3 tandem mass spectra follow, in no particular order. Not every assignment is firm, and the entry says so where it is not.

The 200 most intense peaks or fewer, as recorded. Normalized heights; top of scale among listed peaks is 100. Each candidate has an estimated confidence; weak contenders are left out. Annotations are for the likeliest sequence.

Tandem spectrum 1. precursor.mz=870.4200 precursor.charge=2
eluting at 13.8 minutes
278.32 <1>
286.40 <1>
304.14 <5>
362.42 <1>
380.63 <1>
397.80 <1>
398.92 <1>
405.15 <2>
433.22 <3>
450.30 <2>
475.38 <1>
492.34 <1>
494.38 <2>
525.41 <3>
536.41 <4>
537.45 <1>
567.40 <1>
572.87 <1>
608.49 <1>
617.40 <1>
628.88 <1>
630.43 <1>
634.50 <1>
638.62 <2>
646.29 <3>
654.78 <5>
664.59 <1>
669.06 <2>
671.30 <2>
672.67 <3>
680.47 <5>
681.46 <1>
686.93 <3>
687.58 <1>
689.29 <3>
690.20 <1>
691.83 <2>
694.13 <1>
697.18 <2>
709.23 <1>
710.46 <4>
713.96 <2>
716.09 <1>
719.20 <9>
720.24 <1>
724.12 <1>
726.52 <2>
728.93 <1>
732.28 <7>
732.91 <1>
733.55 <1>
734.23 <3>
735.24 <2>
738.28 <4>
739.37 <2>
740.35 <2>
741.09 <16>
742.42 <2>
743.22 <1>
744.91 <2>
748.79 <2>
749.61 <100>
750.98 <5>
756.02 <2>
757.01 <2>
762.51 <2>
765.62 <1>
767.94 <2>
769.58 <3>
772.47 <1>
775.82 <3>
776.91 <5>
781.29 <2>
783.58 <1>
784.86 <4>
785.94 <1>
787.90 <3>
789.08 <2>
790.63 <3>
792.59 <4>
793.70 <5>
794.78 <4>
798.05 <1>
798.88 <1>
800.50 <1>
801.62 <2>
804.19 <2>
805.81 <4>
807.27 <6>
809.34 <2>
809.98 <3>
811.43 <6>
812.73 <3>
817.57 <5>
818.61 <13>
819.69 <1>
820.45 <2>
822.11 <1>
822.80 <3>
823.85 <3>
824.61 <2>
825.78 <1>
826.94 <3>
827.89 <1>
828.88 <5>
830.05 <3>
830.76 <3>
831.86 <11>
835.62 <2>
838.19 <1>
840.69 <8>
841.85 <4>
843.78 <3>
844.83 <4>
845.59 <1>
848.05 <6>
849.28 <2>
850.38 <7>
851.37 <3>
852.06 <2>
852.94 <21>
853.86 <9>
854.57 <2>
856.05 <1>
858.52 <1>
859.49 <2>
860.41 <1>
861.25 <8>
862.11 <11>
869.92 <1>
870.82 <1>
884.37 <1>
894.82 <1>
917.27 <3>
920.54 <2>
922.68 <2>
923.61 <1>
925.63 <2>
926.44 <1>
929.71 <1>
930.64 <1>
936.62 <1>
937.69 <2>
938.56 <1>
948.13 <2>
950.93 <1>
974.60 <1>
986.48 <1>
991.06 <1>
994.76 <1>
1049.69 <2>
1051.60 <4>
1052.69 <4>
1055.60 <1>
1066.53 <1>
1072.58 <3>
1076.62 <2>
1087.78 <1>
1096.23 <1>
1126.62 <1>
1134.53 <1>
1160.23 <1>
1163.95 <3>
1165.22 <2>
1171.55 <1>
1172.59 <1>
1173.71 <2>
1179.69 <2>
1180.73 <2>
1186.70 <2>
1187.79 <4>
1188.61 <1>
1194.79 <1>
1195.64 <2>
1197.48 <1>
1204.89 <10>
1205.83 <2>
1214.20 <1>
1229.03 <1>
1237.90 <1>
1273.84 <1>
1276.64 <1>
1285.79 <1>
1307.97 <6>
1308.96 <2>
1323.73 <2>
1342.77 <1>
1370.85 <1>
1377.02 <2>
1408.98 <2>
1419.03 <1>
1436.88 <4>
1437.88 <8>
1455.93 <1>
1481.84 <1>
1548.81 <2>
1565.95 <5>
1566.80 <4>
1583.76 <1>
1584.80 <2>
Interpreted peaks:
y6	818.61
y8 +EE	1076.62
y9 +Q	1204.89
y11^2 +HR	749.61
b4	536.41
b6 +QE	793.70
b8 +EE	1051.60
b9 +Q	1179.69
b10 +K	1307.97
b11 +E	1436.88
b11^2	719.20
b12 +E	1565.95
y9-17	1187.79
b4 iso1	537.45
y6 iso1	819.69
y9-17 iso1	1188.61
y9 iso1	1205.83
b10 iso1	1308.96
b12 iso1	1566.80
Match: LEHRQEEEQKEER 99%

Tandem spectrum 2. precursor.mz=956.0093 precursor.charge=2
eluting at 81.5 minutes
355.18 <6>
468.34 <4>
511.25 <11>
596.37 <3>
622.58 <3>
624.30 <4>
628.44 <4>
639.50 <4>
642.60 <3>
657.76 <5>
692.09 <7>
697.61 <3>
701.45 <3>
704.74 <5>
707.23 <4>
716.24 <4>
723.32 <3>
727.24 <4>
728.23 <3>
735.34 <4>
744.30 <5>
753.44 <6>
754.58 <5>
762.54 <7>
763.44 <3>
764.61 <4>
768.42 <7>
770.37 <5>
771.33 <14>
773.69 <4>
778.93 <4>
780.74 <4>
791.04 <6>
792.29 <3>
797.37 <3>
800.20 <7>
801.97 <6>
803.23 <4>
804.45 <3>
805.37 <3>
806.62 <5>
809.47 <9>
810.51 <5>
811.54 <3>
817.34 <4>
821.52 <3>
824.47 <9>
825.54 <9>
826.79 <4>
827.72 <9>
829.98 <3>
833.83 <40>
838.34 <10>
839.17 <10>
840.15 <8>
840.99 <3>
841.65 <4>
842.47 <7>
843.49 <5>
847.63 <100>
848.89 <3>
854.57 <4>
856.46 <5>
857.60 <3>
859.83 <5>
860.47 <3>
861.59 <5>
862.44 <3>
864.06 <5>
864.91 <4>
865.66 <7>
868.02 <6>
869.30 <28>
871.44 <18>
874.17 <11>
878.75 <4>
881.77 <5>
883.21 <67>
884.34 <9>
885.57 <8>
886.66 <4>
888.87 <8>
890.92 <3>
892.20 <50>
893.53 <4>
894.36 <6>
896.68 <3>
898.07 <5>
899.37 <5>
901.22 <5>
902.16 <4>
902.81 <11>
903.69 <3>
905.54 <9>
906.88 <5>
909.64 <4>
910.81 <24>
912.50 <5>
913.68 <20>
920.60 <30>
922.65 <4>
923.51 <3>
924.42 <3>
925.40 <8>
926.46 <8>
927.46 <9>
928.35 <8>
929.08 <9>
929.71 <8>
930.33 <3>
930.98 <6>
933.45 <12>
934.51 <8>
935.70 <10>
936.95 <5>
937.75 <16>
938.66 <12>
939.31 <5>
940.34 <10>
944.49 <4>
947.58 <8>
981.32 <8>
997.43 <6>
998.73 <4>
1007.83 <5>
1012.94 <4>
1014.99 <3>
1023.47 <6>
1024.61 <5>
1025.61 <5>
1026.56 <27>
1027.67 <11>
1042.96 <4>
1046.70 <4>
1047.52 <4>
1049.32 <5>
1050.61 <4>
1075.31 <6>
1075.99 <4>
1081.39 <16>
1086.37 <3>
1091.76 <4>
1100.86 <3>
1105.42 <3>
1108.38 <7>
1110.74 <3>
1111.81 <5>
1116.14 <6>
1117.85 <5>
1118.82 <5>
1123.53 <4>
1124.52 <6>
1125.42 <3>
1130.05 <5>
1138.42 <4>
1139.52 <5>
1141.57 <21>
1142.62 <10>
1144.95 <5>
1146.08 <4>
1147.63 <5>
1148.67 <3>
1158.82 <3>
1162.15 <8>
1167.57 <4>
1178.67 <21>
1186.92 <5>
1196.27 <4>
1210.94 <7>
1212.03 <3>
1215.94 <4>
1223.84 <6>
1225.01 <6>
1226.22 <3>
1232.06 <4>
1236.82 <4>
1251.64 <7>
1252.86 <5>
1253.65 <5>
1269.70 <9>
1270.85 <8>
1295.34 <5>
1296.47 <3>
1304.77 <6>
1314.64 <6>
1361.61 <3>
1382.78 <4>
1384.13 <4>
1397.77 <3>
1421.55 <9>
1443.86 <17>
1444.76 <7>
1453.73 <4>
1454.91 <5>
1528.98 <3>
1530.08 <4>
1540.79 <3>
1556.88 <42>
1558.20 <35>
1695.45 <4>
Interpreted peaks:
y3 +HAK	355.18
y4 +L	468.34
y7 +C[+57.0215]RE	913.68
y8 +L	1026.56
y10 +QD	1269.70
y11 +L	1382.78
y12 +A	1453.73
y13 +S	1540.79
y13^2	771.33
y14^2 +L	827.72
y16^2 +LS	927.46
b10	998.73
b13 +C[+57.0215]RE	1443.86
b14 +L	1556.88
b15^2 +H	847.63
b16^2 +A	883.21
b6-18	511.25
y9 or b11-17	1141.57
y8 iso1	1027.67
y10 iso1	1270.85
b13 iso1	1444.76
Match: GLSLSALQDLC[+57.0215]RELHAK 99%

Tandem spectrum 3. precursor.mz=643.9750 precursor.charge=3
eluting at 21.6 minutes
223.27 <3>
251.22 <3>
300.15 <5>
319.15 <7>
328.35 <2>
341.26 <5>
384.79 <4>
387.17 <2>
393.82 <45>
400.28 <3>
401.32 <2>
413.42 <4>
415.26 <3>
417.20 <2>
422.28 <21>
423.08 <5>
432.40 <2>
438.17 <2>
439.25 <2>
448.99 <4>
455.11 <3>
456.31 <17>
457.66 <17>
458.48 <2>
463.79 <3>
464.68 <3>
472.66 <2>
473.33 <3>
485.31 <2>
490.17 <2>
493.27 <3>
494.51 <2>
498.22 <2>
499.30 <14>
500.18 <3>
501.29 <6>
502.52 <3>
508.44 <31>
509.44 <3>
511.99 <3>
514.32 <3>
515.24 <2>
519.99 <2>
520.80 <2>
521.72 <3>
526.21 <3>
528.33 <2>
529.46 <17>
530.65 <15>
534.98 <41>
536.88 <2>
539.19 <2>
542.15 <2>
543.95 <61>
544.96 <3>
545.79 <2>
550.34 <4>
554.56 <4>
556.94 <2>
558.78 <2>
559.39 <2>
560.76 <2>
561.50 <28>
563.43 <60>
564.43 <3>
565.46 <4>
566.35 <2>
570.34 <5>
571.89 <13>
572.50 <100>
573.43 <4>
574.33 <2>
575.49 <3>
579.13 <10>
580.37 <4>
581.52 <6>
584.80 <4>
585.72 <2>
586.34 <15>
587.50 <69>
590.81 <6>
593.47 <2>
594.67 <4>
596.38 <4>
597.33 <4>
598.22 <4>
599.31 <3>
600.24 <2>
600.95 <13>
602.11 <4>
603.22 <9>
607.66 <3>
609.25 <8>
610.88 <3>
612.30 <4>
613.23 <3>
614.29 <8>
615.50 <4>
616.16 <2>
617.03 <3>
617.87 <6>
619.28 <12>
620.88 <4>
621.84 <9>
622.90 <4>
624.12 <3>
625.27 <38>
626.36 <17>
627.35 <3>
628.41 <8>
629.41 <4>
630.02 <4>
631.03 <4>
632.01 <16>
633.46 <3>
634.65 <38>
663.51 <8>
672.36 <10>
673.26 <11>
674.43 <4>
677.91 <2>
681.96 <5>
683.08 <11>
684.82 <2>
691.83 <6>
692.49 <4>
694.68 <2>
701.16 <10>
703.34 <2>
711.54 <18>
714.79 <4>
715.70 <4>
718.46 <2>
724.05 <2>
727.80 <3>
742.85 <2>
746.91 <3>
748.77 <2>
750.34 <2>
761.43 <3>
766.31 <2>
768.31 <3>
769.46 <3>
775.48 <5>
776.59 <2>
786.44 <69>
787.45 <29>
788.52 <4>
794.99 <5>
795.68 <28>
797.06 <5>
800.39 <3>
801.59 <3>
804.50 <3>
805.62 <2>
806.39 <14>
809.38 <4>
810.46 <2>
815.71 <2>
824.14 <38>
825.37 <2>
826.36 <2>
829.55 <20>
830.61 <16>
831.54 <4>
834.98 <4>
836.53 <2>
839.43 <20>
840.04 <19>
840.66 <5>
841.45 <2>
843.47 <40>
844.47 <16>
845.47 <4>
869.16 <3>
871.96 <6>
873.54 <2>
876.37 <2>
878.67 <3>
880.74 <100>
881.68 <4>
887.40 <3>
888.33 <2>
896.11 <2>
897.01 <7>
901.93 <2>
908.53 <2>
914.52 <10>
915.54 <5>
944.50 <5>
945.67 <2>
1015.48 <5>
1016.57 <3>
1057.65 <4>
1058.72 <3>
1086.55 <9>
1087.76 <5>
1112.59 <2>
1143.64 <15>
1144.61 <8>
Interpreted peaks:
y14^2	824.14
b5	498.22
b9	914.52
b9^2	457.66
b10 +T	1015.48
b10^2	508.44
b11 +Q	1143.64
b11^2	572.50
y4-18	625.27
b10-18^2	499.30
b11-18^2	563.43
y10^2 or b12^2	600.95
y4-18 iso1	626.36
b11 iso1	1144.61
Match: VPSLTMTSPTQGSWM[+15.9949]YK 75%

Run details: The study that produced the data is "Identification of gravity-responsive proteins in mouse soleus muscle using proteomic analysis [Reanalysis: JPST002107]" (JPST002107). Species: Mus musculus. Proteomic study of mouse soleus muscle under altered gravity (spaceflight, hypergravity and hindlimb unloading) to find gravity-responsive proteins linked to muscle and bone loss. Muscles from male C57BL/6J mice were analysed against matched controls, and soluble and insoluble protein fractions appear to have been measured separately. Enzymatic digestion was performed using trypsin. Instrument = LTQ Orbitrap Elite; fragmentation = CID. Low-resolution MS/MS; allow 0.5 m/z on fragment masses.